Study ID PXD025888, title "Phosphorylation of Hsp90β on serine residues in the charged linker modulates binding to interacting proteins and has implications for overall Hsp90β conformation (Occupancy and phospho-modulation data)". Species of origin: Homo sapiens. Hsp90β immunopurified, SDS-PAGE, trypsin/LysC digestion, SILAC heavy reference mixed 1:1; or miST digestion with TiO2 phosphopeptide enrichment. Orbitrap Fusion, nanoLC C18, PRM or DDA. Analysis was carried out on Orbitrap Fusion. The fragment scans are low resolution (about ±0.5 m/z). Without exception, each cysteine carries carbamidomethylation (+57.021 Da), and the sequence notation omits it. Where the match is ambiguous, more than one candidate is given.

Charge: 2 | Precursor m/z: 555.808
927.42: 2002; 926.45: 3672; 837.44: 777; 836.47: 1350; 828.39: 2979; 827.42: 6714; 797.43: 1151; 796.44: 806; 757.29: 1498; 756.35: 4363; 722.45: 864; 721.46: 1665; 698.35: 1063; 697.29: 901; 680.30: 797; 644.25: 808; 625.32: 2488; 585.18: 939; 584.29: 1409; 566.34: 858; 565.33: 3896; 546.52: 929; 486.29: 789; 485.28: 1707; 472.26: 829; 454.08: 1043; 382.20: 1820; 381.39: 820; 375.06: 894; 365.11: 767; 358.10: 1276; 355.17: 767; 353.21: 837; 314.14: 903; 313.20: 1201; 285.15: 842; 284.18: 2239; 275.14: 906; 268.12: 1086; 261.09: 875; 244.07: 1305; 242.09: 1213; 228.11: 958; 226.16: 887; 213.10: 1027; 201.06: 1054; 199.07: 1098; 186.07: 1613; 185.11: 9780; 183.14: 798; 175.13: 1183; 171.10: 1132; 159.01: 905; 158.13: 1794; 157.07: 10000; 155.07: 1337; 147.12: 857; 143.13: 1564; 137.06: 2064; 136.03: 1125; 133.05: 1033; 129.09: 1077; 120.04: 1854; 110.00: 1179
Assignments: y1 +K[Label:13C(6)15N(2)] at 155.07 | y2 +L at 268.12 | y3 +N at 382.20 | y5 +NE at 625.32 | y5(2+) at 313.20 | y6 +M at 756.35 | y7 +A at 827.42 | y8 +V at 926.45 | b2 +AL at 185.11 | b3 +V at 284.18 | b4 +A at 355.17 | b5 +M at 486.29 | y1-H2O at 137.06 | y3-NH3 at 365.11 | a2 at 157.07 | y6+i at 757.29 | y7+i at 828.39 | y8+i at 927.42
Sequence: ALVAMNENLK[Label:13C(6)15N(2)], probability 0.99
Elemental formula: C41[13C]6H83N11[15N]2O15S | Intensity explained: 51% | Protein match: Coiled-coil domain-containing protein 93 (CCDC93, Q567U6) | Residues: 388-397 | Organism: Homo sapiens | Neutral mass: 1109.601 Da